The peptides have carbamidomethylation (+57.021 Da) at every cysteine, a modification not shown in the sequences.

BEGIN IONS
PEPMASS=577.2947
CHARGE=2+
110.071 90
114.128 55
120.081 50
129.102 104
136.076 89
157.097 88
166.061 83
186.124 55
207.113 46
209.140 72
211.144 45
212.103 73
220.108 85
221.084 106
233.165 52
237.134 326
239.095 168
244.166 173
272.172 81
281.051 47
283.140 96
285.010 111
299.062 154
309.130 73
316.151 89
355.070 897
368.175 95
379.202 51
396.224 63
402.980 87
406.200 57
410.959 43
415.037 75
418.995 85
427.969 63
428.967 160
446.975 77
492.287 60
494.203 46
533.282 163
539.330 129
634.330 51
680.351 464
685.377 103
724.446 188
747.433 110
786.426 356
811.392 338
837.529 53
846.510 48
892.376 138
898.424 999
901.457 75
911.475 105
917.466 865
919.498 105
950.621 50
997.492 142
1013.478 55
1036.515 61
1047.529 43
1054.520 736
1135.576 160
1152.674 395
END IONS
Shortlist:
* VGVSMFNR[+10.0083]PH (confidence 0.99)
Elemental formula: C44[13C]6H78N12[15N]4O13S
Theoretical neutral mass: 1152.5738 Da
Precursor mass error: +0.9 ppm
Intensity explained: 32%
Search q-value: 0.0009
Organism: Homo sapiens
Order not shown by the fragments: N7-R8, P9-H10
Annotation:
110.071,immonium H
120.081,immonium F
129.102,a2+
157.097,b2+
406.200,y6++
533.282,y4+
680.351,y5+
811.392,y6+
898.424,y7+
901.457,b8+
997.492,y8+
1054.520,y9+

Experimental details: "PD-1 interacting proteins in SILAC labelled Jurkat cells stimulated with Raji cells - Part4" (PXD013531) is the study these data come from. The sample analysed here came from Homo sapiens. Sample conditions: strain: Jurkat T cells with heavy-labelled Raji B cells; material: PD-1-OST affinity-purified complexes from cell lysate; extract: Strep-Tactin affinity purification. Proteins were digested with trypsin. The mass spectrometer used for acquisition was Orbitrap Fusion Lumos. Multiply charged fragments may be listed at their singly charged m/z, since the data were charge-deconvoluted.